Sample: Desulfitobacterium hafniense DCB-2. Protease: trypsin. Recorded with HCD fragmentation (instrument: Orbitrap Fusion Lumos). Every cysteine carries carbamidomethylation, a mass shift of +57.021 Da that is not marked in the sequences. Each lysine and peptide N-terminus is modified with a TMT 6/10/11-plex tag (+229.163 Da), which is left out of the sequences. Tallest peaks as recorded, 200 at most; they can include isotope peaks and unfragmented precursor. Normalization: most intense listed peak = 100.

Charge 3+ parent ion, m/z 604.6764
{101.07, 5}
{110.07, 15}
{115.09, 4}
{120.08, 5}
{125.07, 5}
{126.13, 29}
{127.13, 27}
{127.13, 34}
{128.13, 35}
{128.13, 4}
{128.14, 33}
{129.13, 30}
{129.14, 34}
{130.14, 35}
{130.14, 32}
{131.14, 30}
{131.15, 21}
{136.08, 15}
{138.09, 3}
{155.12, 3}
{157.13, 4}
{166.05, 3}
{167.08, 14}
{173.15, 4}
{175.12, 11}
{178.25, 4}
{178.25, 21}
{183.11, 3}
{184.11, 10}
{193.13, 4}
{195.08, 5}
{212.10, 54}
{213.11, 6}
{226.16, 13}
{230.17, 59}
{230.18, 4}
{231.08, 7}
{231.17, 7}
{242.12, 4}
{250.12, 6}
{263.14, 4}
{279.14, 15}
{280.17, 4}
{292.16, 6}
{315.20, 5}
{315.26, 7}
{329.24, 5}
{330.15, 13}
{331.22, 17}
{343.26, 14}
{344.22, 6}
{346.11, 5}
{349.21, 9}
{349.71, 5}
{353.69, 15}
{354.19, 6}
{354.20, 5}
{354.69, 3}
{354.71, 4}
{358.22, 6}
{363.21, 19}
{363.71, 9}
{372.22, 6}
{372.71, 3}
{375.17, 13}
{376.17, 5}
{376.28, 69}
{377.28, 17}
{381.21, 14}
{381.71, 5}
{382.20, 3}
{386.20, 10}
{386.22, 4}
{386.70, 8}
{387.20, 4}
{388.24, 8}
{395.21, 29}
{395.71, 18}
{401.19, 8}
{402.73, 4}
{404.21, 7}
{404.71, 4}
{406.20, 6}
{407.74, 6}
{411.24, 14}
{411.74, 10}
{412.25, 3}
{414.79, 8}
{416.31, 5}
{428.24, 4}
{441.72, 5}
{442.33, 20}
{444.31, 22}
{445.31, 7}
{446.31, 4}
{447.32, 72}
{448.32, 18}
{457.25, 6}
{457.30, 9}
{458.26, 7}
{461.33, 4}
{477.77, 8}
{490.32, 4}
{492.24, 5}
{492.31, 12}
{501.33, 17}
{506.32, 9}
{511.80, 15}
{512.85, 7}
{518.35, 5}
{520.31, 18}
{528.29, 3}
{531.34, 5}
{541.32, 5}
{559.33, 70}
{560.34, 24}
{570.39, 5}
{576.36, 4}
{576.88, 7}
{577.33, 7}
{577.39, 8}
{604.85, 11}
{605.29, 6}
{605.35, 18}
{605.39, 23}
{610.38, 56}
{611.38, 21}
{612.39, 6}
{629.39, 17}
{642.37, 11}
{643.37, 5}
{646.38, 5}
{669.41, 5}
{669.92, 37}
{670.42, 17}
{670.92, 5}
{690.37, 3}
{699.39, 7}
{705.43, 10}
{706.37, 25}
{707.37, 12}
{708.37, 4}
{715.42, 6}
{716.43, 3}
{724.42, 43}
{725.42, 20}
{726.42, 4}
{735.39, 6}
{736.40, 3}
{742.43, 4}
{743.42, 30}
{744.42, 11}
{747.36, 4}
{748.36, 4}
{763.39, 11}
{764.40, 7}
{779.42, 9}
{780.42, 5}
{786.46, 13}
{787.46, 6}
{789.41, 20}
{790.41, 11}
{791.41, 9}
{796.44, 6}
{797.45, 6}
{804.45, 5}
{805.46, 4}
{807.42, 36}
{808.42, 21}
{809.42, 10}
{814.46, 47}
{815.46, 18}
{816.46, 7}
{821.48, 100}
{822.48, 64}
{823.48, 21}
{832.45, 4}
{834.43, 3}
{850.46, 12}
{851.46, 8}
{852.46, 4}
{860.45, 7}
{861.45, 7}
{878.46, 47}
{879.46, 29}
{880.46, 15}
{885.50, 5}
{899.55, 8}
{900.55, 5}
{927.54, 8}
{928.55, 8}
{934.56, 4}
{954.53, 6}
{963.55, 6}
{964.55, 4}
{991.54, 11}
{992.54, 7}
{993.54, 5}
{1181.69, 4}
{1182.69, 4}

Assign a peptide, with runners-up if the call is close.
TIDM(ox)TAIPNYAK (prob. 99%)

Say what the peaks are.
{"126.13": "tag reporter", "127.13": "tag reporter", "127.13": "tag reporter", "128.13": "tag reporter", "128.13": "tag reporter", "128.14": "tag reporter", "129.13": "tag reporter", "129.14": "tag reporter", "130.14": "tag reporter", "130.14": "tag reporter", "131.14": "tag reporter", "131.15": "tag reporter", "136.08": "imm(Y)", "184.11": "PN-CO internal", "212.10": "PN internal", "213.11": "PN internal+i", "230.17": "cleaved tag", "231.17": "cleaved tag+i", "331.22": "b1", "354.20": "y4-NH3^2", "354.71": "y4-NH3^2+i", "375.17": "PNY internal", "376.17": "PNY internal+i", "376.28": "y1", "377.28": "y1+i", "402.73": "y5-NH3^2", "411.24": "y5^2", "411.74": "y5^2+i", "412.25": "y5^2+2i", "416.31": "a2", "444.31": "b2", "445.31": "b2+i", "446.31": "b2+2i", "447.32": "y2", "448.32": "y2+i", "531.34": "a3", "541.32": "b3-H2O", "559.33": "b3", "560.34": "b3+i", "610.38": "y3", "611.38": "y3+i", "612.39": "y3+2i", "642.37": "b4-CH4SO", "643.37": "b4-CH4SO+i", "706.37": "b4", "707.37": "b4+i", "724.42": "y4", "725.42": "y4+i", "726.42": "y4+2i", "743.42": "b5-CH4SO", "744.42": "b5-CH4SO+i", "779.42": "a5", "780.42": "a5+i", "789.41": "b5-H2O", "790.41": "b5-H2O+i", "791.41": "b5-H2O+2i", "804.45": "y5-NH3", "805.46": "y5-NH3+i", "807.42": "b5", "808.42": "b5+i", "809.42": "b5+2i", "814.46": "b6-CH4SO", "815.46": "b6-CH4SO+i", "816.46": "b6-CH4SO+2i", "821.48": "y5", "822.48": "y5+i", "823.48": "y5+2i", "850.46": "a6", "851.46": "a6+i", "852.46": "a6+2i", "860.45": "b6-H2O", "861.45": "b6-H2O+i", "878.46": "b6", "879.46": "b6+i", "880.46": "b6+2i", "927.54": "b7-CH4SO", "928.55": "b7-CH4SO+i", "934.56": "y6", "963.55": "a7", "964.55": "a7+i", "991.54": "b7", "992.54": "b7+i", "993.54": "b7+2i"}

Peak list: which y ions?
y1, y2, y3, y4, y5 and y6.